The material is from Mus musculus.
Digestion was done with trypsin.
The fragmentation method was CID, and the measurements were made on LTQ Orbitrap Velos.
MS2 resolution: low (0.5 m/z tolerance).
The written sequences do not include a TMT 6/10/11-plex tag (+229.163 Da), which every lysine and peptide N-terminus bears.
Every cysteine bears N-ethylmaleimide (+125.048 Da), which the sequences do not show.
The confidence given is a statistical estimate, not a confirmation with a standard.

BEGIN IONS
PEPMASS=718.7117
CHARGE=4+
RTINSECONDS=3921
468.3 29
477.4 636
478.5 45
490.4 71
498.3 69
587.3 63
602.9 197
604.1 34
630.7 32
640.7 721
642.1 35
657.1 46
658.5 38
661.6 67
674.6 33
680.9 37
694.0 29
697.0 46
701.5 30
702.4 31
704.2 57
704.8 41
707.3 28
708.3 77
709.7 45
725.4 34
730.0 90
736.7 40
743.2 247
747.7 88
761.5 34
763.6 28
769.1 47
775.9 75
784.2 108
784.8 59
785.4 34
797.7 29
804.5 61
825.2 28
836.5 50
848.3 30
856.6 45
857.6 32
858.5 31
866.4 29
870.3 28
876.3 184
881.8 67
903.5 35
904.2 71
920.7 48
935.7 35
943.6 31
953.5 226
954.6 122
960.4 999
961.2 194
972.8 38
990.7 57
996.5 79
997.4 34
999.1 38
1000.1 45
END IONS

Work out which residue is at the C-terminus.
The residue is lysine (K).

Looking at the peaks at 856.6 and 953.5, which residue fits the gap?
Measured gap 96.9 versus residue mass 97.1: a match to proline (P).

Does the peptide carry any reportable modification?
None to report.

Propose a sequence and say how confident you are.
AKRPLLVLGSQALLPPTPANK
Posterior probability: 0.98
Lower-ranked matches: none

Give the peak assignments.
* 477.4 = y7(2+)
* 490.4 = y2
* 602.9 = b13(3+)
* 640.7 = b14(3+)
* 747.7 = b10(2+)
* 856.6 = y6
* 857.6 = y6 isotope
* 953.5 = y7
* 954.6 = y7 isotope
* 960.4 = b14(2+)

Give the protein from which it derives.
2-hydroxyacyl-CoA lyase 2 (Ilvbl, Q8BU33), residues 283 to 303.

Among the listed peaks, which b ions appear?
b10, b13 and b14.

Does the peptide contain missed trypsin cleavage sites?
The count is 1, after K2.

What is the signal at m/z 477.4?
For m/z 477.4, the assignment is y7(2+): the last 7 residues (PPTPANK), charge 2+.